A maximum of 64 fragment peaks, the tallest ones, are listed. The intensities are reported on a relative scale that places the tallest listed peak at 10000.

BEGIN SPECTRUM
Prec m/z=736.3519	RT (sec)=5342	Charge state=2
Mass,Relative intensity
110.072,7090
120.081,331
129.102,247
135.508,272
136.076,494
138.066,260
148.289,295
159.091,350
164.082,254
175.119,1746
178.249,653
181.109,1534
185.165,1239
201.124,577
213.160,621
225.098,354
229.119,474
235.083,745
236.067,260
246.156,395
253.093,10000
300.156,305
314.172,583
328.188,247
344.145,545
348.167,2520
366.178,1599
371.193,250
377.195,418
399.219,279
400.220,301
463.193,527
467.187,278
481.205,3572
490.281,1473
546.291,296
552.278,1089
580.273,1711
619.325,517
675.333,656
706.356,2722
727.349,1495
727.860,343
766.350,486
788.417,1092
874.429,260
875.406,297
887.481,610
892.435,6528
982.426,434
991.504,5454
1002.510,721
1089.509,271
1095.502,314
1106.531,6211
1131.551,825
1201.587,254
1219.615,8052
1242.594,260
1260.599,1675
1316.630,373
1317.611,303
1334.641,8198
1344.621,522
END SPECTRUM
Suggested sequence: HDIDVWSELMAR - 0.99
Precursor mass error: -2.2 ppm; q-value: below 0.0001; From protein: Phenylacetate-coenzyme A ligase (Moth_0513, Q2RL46); Position in protein: 105-116
Explained peaks:
y1 175.119
y2 246.156
y3 377.195
y4 490.281
y5 619.325
y6 706.356
y7 892.435
y8 991.504
y9 1106.531
y10 1219.615
y11 1334.641
b2 253.093
b3 366.178
b4 481.205
b5 580.273
b6 766.350
b8 982.426
b9 1095.502
y7-H2O 874.429
y7-NH3 875.406
y9-NH3 1089.509
y11-H2O 1316.630
y11-NH3 1317.611
b2-H2O 235.083
b3-H2O 348.167
b4-H2O 463.193
a2 225.098
a5 552.278
parent-H2O²⁺ 727.349
DI-CO internal 201.124
DI internal 229.119
IDV internal 328.188
DID internal 344.145
imm(H) 110.072
imm(W) 159.091
Further peaks fit a co-eluting peptide: LVEEDVLEEIER [z=2] - b2 213.160, y4 546.291, y5 675.333, y6 788.417, y7 887.481, y8 1002.510, y9 1131.551, y10 1260.599

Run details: Source species: Moorella thermoacetica ATCC 39073. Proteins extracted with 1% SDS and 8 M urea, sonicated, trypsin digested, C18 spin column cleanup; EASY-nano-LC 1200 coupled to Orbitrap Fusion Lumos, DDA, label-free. The sample: strain: ATCC 39073. Cleaved with trypsin. Recorded with HCD fragmentation (instrument: Orbitrap Fusion Lumos).